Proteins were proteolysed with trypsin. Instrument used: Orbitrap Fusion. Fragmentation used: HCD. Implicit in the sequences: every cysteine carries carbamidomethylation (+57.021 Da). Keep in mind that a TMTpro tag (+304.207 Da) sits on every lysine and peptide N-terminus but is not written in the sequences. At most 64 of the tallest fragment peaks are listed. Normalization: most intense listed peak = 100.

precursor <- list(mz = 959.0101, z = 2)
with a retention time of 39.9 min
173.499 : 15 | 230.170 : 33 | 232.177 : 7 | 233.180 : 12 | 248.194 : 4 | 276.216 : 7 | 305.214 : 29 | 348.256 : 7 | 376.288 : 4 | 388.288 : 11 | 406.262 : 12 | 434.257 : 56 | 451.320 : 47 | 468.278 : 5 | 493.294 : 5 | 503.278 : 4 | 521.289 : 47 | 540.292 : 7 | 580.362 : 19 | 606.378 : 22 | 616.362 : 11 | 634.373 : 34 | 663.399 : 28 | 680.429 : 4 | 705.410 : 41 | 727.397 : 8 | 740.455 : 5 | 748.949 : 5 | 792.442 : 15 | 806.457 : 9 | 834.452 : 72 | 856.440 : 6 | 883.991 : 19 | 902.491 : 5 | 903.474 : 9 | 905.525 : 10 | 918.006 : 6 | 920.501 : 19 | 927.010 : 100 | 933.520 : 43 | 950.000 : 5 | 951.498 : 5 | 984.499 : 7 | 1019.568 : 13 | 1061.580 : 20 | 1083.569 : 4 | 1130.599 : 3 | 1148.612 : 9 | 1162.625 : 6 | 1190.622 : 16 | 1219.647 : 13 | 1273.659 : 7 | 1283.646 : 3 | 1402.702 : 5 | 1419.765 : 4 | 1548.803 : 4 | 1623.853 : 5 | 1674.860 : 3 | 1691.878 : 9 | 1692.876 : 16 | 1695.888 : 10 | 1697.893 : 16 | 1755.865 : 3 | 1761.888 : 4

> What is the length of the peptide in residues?
Length: 11 residues.

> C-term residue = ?
K, that is, lysine.

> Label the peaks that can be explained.
451.320 y1 +K, 580.362 y2 +E, 727.397 y3 +M[Oxidation], 856.440 y4 +E, 984.499 y5 +Q, 1083.569 y6 +V, 1283.646 y8 +AE, 434.257 b1 +E, 521.289 b2 +S, 634.373 b3 +I, 705.410 b4 +A, 834.452 b5 +E, 933.520 b6 +V, 1061.580 b7 +Q, 1190.622 b8 +E, 663.399 y3-CH4SO, 792.442 y4-CH4SO, 920.501 y5-CH4SO, 1019.568 y6-CH4SO, 1148.612 y7-CH4SO, 1219.647 y8-CH4SO, 1419.765 y10-CH4SO, 503.278 b2-H2O, 616.362 b3-H2O, 1273.659 b9-CH4SO, 1402.702 b10-CH4SO, 406.262 a1, 493.294 a2, 606.378 a3, 806.457 a5, 905.525 a6, 1162.625 a8, 927.010 p-CH4SO(2+), 950.000 p-H2O(2+), 305.214 cleaved tag

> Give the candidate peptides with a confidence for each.
ESIAEVQEM[Oxidation]EK [almost certain, 99%]

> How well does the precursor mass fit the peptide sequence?
The calculated m/z equals 959.0102; accordingly, the error equals -0.1 ppm.